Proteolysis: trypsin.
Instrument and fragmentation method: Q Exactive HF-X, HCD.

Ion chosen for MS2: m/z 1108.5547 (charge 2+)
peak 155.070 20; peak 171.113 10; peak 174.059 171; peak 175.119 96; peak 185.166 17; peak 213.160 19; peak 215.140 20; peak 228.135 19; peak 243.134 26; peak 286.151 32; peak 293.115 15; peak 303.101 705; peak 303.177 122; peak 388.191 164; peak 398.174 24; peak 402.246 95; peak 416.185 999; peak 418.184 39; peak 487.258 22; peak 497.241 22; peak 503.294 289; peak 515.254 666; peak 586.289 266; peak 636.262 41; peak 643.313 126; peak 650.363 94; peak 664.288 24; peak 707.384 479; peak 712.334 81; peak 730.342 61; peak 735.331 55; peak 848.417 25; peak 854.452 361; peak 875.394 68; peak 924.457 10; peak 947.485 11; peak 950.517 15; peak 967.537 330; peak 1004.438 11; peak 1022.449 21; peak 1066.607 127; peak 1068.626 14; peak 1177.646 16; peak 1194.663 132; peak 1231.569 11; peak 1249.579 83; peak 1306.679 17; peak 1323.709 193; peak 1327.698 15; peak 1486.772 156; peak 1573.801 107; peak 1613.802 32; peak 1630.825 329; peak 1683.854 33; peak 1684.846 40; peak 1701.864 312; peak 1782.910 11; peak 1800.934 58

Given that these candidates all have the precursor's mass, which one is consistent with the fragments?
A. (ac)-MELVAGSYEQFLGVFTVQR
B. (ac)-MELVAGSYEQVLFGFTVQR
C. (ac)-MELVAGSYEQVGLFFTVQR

Selected: B, (ac)-MELVAGSYEQVLFGFTVQR. b and y ions matched in the spectrum: 21 for A, 25 for B and 23 for C.

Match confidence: 0.99
Identified fragments: y1 175.119, y2 303.177, y3 402.246, y4 503.294, y5 650.363, y6 707.384, y7 854.452, y8 967.537, y9 1066.607, y10 1194.663, y11 1323.709, y12 1486.772, y13 1573.801, y14 1630.825, y15 1701.864, y16 1800.934, b1 174.059, b2 303.101, b3 416.185, b4 515.254, b5 586.289, b6 643.313, b7 730.342, b9 1022.449, b11 1249.579, y2-17 286.151, y8-17 950.517, y10-17 1177.646, y11-17 1306.679, y14-17 1613.802, y15-18 1683.854, y15-17 1684.846, y16-18 1782.910, b3-18 398.174, b4-18 497.241, b7-18 712.334, b8-18 875.394, b9-18 1004.438, b11-18 1231.569, a3 388.191, a4 487.258, int(VA) 171.113, int(LV-28) 185.166, int(LV) 213.160, int(EL-28) 215.140, int(QV) 228.135, int(EL) 243.134, int(YE) 293.115